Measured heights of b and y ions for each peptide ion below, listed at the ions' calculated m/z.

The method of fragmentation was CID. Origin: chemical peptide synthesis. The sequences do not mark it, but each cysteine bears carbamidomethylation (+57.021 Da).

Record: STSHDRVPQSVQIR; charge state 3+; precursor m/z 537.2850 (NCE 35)
m=175.119 h=3 [y1], m=189.087 h=3 [b2], m=207.093 h=1 [b4^2], m=258.169 h=4 [y4^2], m=264.606 h=1 [b5^2]
m=276.119 h=1 [b3], m=288.203 h=2 [y2], m=301.685 h=1 [y5^2], m=342.657 h=10 [b6^2], m=365.714 h=1 [y6^2]
m=392.191 h=11 [b7^2], m=413.178 h=3 [b4], m=414.240 h=20 [y7^2], m=416.262 h=9 [y3], m=440.717 h=3 [b8^2]
m=463.775 h=3 [y8^2], m=504.746 h=20 [b9^2], m=515.330 h=16 [y4], m=528.205 h=57 [b5], m=541.825 h=7 [y9^2]
m=548.263 h=4 [b10^2], m=597.797 h=4 [b11^2], m=599.339 h=63 [y10^2], m=602.362 h=27 [y5], m=661.826 h=6 [b12^2]
m=667.868 h=60 [y11^2], m=684.306 h=4 [b6], m=711.384 h=100 [y12^2], m=718.368 h=6 [b13^2], m=730.421 h=6 [y6]
m=761.908 h=2 [y13^2], m=783.374 h=14 [b7], m=827.473 h=20 [y7], m=880.427 h=1 [b8], m=926.542 h=2 [y8]
m=1008.486 h=1 [b9], m=1095.518 h=1 [b10], m=1194.586 h=1 [b11], m=1322.645 h=1 [b12]

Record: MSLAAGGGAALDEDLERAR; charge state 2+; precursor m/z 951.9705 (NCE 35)
m=332.164 h=3 [b3], m=402.257 h=9 [y3], m=403.201 h=4 [b4], m=474.238 h=2 [b5], m=531.260 h=2 [b6]
m=531.300 h=2 [y4], m=588.281 h=2 [b7], m=594.304 h=3 [y10^2], m=644.384 h=78 [y5], m=645.302 h=9 [b8]
m=658.334 h=8 [y12^2], m=686.844 h=12 [y13^2], m=715.355 h=10 [y14^2], m=716.340 h=9 [b9], m=750.874 h=6 [y15^2]
m=759.411 h=22 [y6], m=786.392 h=17 [y16^2], m=787.377 h=13 [b10], m=829.396 h=8 [b17^2], m=842.934 h=12 [y17^2]
m=886.450 h=12 [y18^2], m=888.453 h=100 [y7], m=900.461 h=6 [b11], m=1003.480 h=8 [y8], m=1015.488 h=22 [b12]
m=1116.564 h=8 [y9], m=1144.530 h=4 [b13], m=1187.601 h=7 [y10], m=1258.639 h=2 [y11], m=1259.557 h=20 [b14]
m=1315.660 h=2 [y12], m=1372.641 h=4 [b15], m=1372.682 h=4 [y13], m=1429.703 h=7 [y14], m=1500.740 h=4 [y15]
m=1501.684 h=3 [b16], m=1571.777 h=1 [y16], m=1657.785 h=7 [b17], m=1684.861 h=1 [y17], m=1728.822 h=16 [b18]

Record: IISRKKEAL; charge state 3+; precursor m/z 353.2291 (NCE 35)
m=132.102 h=1 [y1], m=203.139 h=1 [y2], m=227.175 h=6 [b2], m=235.658 h=1 [b4^2], m=299.705 h=1 [b5^2]
m=314.207 h=1 [b3], m=332.182 h=1 [y3], m=363.753 h=1 [b6^2], m=372.740 h=1 [y6^2], m=416.256 h=100 [y7^2]
m=428.274 h=1 [b7^2], m=460.277 h=1 [y4], m=463.793 h=17 [b8^2], m=470.309 h=1 [b4], m=472.798 h=96 [y8^2]
m=588.372 h=1 [y5], m=598.404 h=1 [b5], m=726.498 h=1 [b6], m=744.473 h=1 [y6], m=831.505 h=1 [y7]

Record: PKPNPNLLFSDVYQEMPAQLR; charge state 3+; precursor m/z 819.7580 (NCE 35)
m=244.153 h=2 [y4^2], m=288.203 h=3 [y2], m=358.200 h=6 [y6^2], m=381.219 h=1 [b7^2], m=416.262 h=7 [y3]
m=437.251 h=3 [b4], m=437.761 h=3 [b8^2], m=487.299 h=7 [y4], m=511.295 h=7 [b9^2], m=534.303 h=3 [b5]
m=554.811 h=3 [b10^2], m=568.282 h=10 [y9^2], m=584.352 h=100 [y5], m=612.325 h=23 [b11^2], m=617.816 h=3 [y10^2]
m=648.346 h=8 [b6], m=661.859 h=17 [b12^2], m=675.330 h=6 [y11^2], m=715.392 h=53 [y6], m=718.846 h=6 [y12^2]
m=743.390 h=14 [b13^2], m=792.380 h=22 [y13^2], m=807.420 h=25 [b14^2], m=844.435 h=52 [y7], m=848.922 h=4 [y14^2]
m=871.941 h=43 [b15^2], m=874.515 h=9 [b8], m=905.464 h=6 [y15^2], m=937.461 h=64 [b16^2], m=962.485 h=6 [y16^2]
m=972.493 h=31 [y8], m=985.988 h=4 [b17^2], m=1011.012 h=10 [y17^2], m=1021.506 h=10 [b18^2], m=1021.583 h=10 [b9]
m=1085.536 h=7 [b19^2], m=1108.615 h=8 [b10], m=1116.560 h=20 [y19^2], m=1135.556 h=28 [y9], m=1142.078 h=7 [b20^2]
m=1180.607 h=7 [y20^2], m=1223.642 h=16 [b11], m=1234.625 h=4 [y10], m=1322.710 h=14 [b12], m=1349.652 h=3 [y11]
m=1436.684 h=2 [y12], m=1485.774 h=6 [b13], m=1583.752 h=1 [y13], m=1613.832 h=1 [b14], m=1742.875 h=1 [b15]

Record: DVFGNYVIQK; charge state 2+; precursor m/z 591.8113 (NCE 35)
m=215.103 h=10 [b2], m=275.171 h=5 [y2], m=362.171 h=6 [b3], m=388.255 h=11 [y3], m=411.229 h=1 [y7^2]
m=419.193 h=3 [b4], m=484.764 h=100 [y8^2], m=487.324 h=9 [y4], m=533.235 h=4 [b5], m=534.298 h=2 [y9^2]
m=650.387 h=7 [y5], m=696.299 h=5 [b6], m=764.430 h=6 [y6], m=795.367 h=5 [b7], m=821.452 h=26 [y7]
m=908.451 h=5 [b8], m=968.520 h=31 [y8], m=1036.510 h=8 [b9]

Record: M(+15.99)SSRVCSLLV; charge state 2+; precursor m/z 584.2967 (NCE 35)
m=231.170 h=7 [y2], m=235.075 h=1 [b2], m=289.142 h=1 [b5^2], m=322.107 h=1 [b3], m=344.254 h=1 [y3]
m=369.157 h=1 [b6^2], m=412.673 h=1 [b7^2], m=423.747 h=1 [y7^2], m=431.286 h=1 [y4], m=467.263 h=4 [y8^2]
m=469.215 h=27 [b8^2], m=478.208 h=2 [b4], m=510.779 h=1 [y9^2], m=525.757 h=100 [b9^2], m=577.276 h=2 [b5]
m=591.317 h=1 [y5], m=690.385 h=1 [y6], m=737.307 h=4 [b6], m=824.339 h=2 [b7], m=846.487 h=1 [y7]
m=933.519 h=1 [y8], m=937.423 h=20 [b8], m=1020.551 h=1 [y9], m=1050.507 h=2 [b9]

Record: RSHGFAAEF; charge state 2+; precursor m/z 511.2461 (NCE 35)
m=166.086 h=5 [y1], m=219.614 h=1 [b4^2], m=244.140 h=1 [b2], m=293.148 h=1 [b5^2], m=295.129 h=2 [y2]
m=328.667 h=9 [b6^2], m=364.185 h=16 [b7^2], m=366.166 h=1 [y3], m=381.199 h=4 [b3], m=428.707 h=100 [b8^2]
m=433.196 h=1 [y8^2], m=437.203 h=10 [y4], m=438.221 h=4 [b4], m=584.271 h=1 [y5], m=585.289 h=8 [b5]
m=641.293 h=1 [y6], m=656.326 h=9 [b6], m=727.363 h=17 [b7], m=778.352 h=2 [y7], m=856.406 h=9 [b8]
m=865.384 h=1 [y8]

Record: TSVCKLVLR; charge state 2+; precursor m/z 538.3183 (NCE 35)
m=175.119 h=11 [y1], m=189.087 h=7 [b2], m=288.155 h=22 [b3], m=288.203 h=22 [y2], m=345.186 h=1 [b6^2]
m=387.271 h=33 [y3], m=394.720 h=33 [b7^2], m=394.744 h=33 [y6^2], m=444.278 h=92 [y7^2], m=448.186 h=10 [b4]
m=451.262 h=3 [b8^2], m=487.794 h=49 [y8^2], m=500.355 h=70 [y4], m=576.281 h=6 [b5], m=628.450 h=48 [y5]
m=689.365 h=17 [b6], m=788.433 h=100 [b7], m=788.481 h=100 [y6], m=887.549 h=22 [y7], m=901.518 h=14 [b8]
m=974.582 h=1 [y8]

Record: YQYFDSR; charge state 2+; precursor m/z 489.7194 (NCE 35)
m=175.119 h=1 [y1], m=262.151 h=19 [y2], m=292.129 h=41 [b2], m=344.158 h=1 [y5^2], m=377.178 h=3 [y3]
m=408.188 h=2 [y6^2], m=455.193 h=8 [b3], m=524.246 h=15 [y4], m=602.261 h=1 [b4], m=687.310 h=100 [y5]
m=717.288 h=13 [b5], m=804.320 h=1 [b6], m=815.368 h=2 [y6]

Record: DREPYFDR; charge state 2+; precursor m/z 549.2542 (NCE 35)
m=175.119 h=10 [y1], m=249.619 h=1 [b4^2], m=272.135 h=3 [b2], m=290.146 h=1 [y2], m=300.642 h=1 [y4^2]
m=331.151 h=1 [b5^2], m=349.169 h=1 [y5^2], m=401.178 h=5 [b3], m=404.685 h=1 [b6^2], m=437.214 h=2 [y3]
m=462.198 h=1 [b7^2], m=491.741 h=100 [y7^2], m=498.231 h=1 [b4], m=600.278 h=1 [y4], m=661.294 h=3 [b5]
m=697.330 h=17 [y5], m=808.362 h=13 [b6], m=826.373 h=7 [y6], m=923.389 h=26 [b7]

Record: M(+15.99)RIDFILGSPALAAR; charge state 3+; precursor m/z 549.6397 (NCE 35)
m=175.119 h=2 [y1], m=246.156 h=5 [y2], m=251.161 h=1 [y5^2], m=299.687 h=47 [y6^2], m=304.144 h=1 [b2]
m=317.193 h=11 [y3], m=340.165 h=3 [b5^2], m=343.203 h=14 [y7^2], m=371.714 h=6 [y8^2], m=396.707 h=34 [b6^2]
m=417.228 h=1 [b3], m=428.256 h=28 [y9^2], m=430.277 h=17 [y4], m=453.249 h=100 [b7^2], m=481.760 h=28 [b8^2]
m=484.798 h=2 [y10^2], m=501.314 h=14 [y5], m=525.276 h=83 [b9^2], m=532.255 h=4 [b4], m=558.332 h=1 [y11^2]
m=573.802 h=2 [b10^2], m=598.367 h=93 [y6], m=609.321 h=10 [b11^2], m=615.846 h=1 [y12^2], m=665.863 h=7 [b12^2]
m=672.388 h=1 [y13^2], m=679.323 h=36 [b5], m=685.399 h=24 [y7], m=701.382 h=15 [b13^2], m=736.900 h=6 [b14^2]
m=742.421 h=94 [y8], m=750.438 h=1 [y14^2], m=792.407 h=91 [b6], m=855.505 h=12 [y9], m=905.491 h=24 [b7]
m=962.513 h=6 [b8], m=968.589 h=1 [y10], m=1049.545 h=11 [b9]

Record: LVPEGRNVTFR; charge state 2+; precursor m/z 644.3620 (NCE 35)
m=213.160 h=3 [b2], m=310.213 h=1 [b3], m=318.677 h=1 [y5^2], m=322.187 h=3 [y2], m=396.727 h=1 [y6^2]
m=423.235 h=7 [y3], m=425.238 h=60 [y7^2], m=433.248 h=1 [b8^2], m=439.255 h=1 [b4], m=483.772 h=2 [b9^2]
m=489.759 h=2 [y8^2], m=496.277 h=2 [b5], m=522.303 h=6 [y4], m=538.286 h=100 [y9^2], m=557.306 h=12 [b10^2]
m=587.820 h=9 [y10^2], m=636.346 h=24 [y5], m=652.378 h=2 [b6], m=766.421 h=3 [b7], m=792.448 h=1 [y6]
m=849.469 h=3 [y7], m=865.489 h=2 [b8], m=966.537 h=3 [b9], m=978.512 h=1 [y8], m=1075.564 h=9 [y9]
m=1113.605 h=27 [b10]